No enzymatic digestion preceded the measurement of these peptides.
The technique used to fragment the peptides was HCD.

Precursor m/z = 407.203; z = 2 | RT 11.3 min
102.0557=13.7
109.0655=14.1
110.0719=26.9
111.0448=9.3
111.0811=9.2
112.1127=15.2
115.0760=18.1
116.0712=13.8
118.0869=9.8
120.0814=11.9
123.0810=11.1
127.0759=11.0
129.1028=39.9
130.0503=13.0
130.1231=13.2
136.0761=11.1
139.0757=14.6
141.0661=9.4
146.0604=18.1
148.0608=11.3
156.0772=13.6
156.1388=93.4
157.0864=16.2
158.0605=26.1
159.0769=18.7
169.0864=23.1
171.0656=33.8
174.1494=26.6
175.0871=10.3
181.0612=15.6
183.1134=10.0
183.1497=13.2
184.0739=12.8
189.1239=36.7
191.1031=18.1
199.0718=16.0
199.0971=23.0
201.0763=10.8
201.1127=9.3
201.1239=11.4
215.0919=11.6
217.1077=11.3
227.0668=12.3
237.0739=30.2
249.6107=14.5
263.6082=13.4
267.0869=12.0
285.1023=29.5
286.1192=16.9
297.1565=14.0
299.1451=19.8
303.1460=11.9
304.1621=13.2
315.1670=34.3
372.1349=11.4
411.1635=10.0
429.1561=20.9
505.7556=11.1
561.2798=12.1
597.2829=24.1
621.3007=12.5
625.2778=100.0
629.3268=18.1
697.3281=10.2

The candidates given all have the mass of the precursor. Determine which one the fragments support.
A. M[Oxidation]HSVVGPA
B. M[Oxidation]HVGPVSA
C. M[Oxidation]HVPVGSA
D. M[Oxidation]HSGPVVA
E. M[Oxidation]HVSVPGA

M[Oxidation]HSGPVVA, candidate D. Series b and y, matched ions: 2 for A, 1 for B, 1 for C, 6 for D and 1 for E.

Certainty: 0.99
Peaks accounted for: {"imm(H)": 110.07, "y2": 189.12, "b5(2+)": 263.61, "b2": 285.10, "b3": 372.13, "b4": 429.16, "b6-CH4SO": 561.28, "a6": 597.28, "b6": 625.28}